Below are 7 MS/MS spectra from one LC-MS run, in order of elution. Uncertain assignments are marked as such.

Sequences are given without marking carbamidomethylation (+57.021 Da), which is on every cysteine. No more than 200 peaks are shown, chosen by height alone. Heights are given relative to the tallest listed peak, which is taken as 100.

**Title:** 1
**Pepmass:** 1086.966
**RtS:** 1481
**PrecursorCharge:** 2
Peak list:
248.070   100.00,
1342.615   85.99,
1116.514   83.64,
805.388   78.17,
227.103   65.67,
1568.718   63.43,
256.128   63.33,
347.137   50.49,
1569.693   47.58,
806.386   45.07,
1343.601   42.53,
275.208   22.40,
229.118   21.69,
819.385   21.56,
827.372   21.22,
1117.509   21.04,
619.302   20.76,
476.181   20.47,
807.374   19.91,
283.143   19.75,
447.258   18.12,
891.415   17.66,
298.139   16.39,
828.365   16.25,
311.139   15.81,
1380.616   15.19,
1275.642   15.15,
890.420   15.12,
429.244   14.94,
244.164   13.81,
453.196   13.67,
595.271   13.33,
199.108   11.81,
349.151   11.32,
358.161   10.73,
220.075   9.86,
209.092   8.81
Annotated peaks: 275.21 = y2+, 447.26 = y4+, 619.30 = y6+, 819.39 = y8+, 890.42 = y9+, 1116.51 = y11+, 1342.62 = y13+, 1568.72 = y15+, 248.07 = b2+, 347.14 = b3+, 476.18 = b4+, 429.24 = y4-H2O+, 220.08 = a2+, 199.11 = EP-CO internal, 209.09 = EP-H2O internal, 227.10 = EP internal, 229.12 = VE internal, 298.14 = PEA internal, 358.16 = VEE internal, 453.20 = EPEP internal, 595.27 = PEPEAA internal, 1117.51 = y11+ isotope
First choice: SCVEEPEPEPEAAEGDGDKK
Estimated confidence: 99%
Modified residues: only the fixed ones; Elemental formula: C88H137N23O39S; Observed mass: 2171.917 Da

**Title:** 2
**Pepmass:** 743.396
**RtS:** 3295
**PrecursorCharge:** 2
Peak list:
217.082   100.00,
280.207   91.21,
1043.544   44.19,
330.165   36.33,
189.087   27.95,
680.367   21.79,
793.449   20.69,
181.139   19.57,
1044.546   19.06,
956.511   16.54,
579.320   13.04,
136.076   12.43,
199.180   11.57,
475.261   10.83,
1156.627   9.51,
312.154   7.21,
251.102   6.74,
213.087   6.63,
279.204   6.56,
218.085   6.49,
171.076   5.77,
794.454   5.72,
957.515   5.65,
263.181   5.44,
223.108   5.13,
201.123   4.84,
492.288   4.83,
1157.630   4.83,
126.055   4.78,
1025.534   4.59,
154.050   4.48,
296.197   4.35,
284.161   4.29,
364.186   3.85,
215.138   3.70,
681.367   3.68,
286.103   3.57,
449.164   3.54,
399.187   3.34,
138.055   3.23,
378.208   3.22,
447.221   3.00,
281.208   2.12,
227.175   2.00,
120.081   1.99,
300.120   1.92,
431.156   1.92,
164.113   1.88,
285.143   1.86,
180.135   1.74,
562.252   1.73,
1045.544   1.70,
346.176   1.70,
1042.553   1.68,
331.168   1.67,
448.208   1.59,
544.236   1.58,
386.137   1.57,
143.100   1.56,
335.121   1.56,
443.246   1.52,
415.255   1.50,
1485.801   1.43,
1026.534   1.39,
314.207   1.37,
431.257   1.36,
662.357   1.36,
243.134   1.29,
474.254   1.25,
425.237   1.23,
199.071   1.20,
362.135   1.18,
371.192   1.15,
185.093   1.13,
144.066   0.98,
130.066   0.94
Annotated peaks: 1043.54 = y9+, 1156.63 = y10+, 201.12 = b2+, 330.17 = b3+, 443.25 = b4+, 371.19 = y7-H2O++, 1025.53 = y9-H2O+, 312.15 = b3-H2O+, 425.24 = b4-H2O+, 415.26 = a4+, 331.17 = b3+ isotope, 1026.53 = y9-H2O+ isotope, 1044.55 = y9+ isotope, 1045.54 = y9+ 2nd isotope, 1157.63 = y10+ isotope
First choice: ISEIRQM(ox)SGAHIK
Estimated confidence: 85%
Modified residues: oxidation on M7; Elemental formula: C62H108N20O20S; Observed mass: 1484.777 Da

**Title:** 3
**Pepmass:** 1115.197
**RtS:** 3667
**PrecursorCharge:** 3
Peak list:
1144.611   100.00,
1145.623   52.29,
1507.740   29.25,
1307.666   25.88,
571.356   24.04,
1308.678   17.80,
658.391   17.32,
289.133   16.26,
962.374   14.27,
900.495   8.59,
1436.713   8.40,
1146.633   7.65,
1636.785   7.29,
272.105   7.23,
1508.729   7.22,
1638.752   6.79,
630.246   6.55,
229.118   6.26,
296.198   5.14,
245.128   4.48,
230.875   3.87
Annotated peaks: 571.36 = y5+, 658.39 = y6+, 900.50 = y8+, 1144.61 = y10+, 1307.67 = y11+, 1436.71 = y12+, 1507.74 = y13+, 1636.79 = y14+, 289.13 = b2+, 630.25 = b5+, 962.37 = b8+, 272.11 = b2-NH3+, 229.12 = VE internal, 245.13 = PF internal, 296.20 = PVV internal, 1145.62 = y10+ isotope, 1146.63 = y10+ 2nd isotope, 1308.68 = y11+ isotope
First choice: CKPEDTACMTTLVTVEAEYPFNQSPVVTR
Estimated confidence: 90%
Modified residues: only the fixed ones; Elemental formula: C143H227N37O49S3; Observed mass: 3342.569 Da

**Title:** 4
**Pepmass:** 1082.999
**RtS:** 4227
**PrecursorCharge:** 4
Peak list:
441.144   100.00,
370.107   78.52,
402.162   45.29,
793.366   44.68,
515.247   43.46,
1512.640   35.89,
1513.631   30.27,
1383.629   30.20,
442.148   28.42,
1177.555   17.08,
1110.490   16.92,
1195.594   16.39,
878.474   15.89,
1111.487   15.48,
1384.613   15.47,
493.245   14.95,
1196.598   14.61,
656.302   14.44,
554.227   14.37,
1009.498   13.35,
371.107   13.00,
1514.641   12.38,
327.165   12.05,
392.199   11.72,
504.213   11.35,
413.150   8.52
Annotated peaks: 392.20 = y4+, 493.25 = y5+, 656.30 = y6+, 793.37 = y7+, 1110.49 = y10+, 1512.64 = y13+, 402.16 = b4+, 515.25 = b5+, 327.17 = PQT internal, 504.21 = ECLT internal, 1111.49 = y10+ isotope, 1513.63 = y13+ isotope, 1514.64 = y13+ 2nd isotope
First choice: DTANLFPQTSLTLHMWPDTEGTFNVECLTTDHYTGGMK
Estimated confidence: 60%
Observed mass: 4327.967 Da

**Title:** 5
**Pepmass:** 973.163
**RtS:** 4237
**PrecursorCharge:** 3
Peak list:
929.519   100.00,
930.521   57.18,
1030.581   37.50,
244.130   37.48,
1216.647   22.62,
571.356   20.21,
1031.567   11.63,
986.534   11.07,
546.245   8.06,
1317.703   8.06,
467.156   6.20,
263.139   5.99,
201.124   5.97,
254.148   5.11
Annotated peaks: 571.36 = y5+, 929.52 = y8+, 1030.58 = y9+, 1216.65 = y10+, 1317.70 = y11+, 244.13 = b3+, 201.12 = IS internal, 930.52 = y8+ isotope
First choice: SGVISDTELQQALSNGTWTPFNPVTVR
Estimated confidence: 60%
Observed mass: 2916.467 Da

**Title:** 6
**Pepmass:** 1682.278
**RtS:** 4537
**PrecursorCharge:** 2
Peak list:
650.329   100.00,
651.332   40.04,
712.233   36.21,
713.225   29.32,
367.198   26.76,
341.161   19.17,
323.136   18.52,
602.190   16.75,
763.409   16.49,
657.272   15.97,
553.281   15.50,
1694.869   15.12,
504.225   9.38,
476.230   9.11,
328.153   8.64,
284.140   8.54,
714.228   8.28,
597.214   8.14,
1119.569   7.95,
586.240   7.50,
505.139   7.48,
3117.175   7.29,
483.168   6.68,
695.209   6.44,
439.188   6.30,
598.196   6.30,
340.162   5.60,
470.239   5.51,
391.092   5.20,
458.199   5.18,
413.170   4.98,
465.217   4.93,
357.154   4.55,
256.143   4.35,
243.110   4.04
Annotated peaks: 367.20 = y3+, 553.28 = y4+, 650.33 = y5+, 763.41 = y6+, 1119.57 = y9+, 1694.87 = y14+, 340.16 = b3+, 323.14 = b3-NH3+, 483.17 = b4-NH3+, 597.21 = b5-H2O+, 598.20 = b5-NH3+, 712.23 = b6-H2O+, 713.23 = b6-NH3+, 243.11 = NQ internal, 256.14 = PW-CO internal, 284.14 = PW internal, 328.15 = PET internal, 341.16 = PWG internal, 357.15 = NQN internal, 391.09 = CDD internal, 470.24 = INQN internal, 504.23 = PWGY internal, 505.14 = NCDD internal, 586.24 = PETEE internal, 602.19 = PNCDD internal, 657.27 = PETEEA internal, 651.33 = y5+ isotope, 714.23 = b6-NH3+ isotope
First choice: QPNCDDPETEEAALVAIDYINQNLPWGYK
Estimated confidence: 90%
Modified residues: only the fixed ones; Elemental formula: C148H219N37O51S; Observed mass: 3362.541 Da

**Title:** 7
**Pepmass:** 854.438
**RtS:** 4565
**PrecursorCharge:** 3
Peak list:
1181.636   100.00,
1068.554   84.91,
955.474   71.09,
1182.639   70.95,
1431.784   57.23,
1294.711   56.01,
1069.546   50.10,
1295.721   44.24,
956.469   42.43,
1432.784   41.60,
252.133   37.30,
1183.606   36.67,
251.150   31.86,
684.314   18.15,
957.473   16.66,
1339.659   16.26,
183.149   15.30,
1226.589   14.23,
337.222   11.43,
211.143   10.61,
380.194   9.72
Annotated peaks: 684.31 = y5+, 955.47 = y8+, 1068.55 = y9+, 1181.64 = y10+, 1294.71 = y11+, 1431.78 = y12+, 252.13 = b3+, 183.15 = PL-CO internal, 211.14 = PL internal, 251.15 = HL internal, 380.19 = EHL internal, 956.47 = y8+ isotope, 957.47 = y8+ 2nd isotope, 1182.64 = y10+ isotope, 1295.72 = y11+ isotope, 1432.78 = y12+ isotope
First choice: GPPLSTWDFEHLLLTGLSCVYR
Estimated confidence: 90%
Modified residues: only the fixed ones; Elemental formula: C118H177N29O33S; Observed mass: 2560.292 Da

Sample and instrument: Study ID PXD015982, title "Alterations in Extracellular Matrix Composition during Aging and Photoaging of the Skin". The specimen is from Homo sapiens. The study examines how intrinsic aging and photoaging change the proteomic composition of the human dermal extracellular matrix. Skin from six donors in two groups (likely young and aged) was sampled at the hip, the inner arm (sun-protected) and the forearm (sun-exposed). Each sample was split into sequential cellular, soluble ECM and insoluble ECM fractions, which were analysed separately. The digestion used trypsin. Data acquired on LTQ Orbitrap Velos.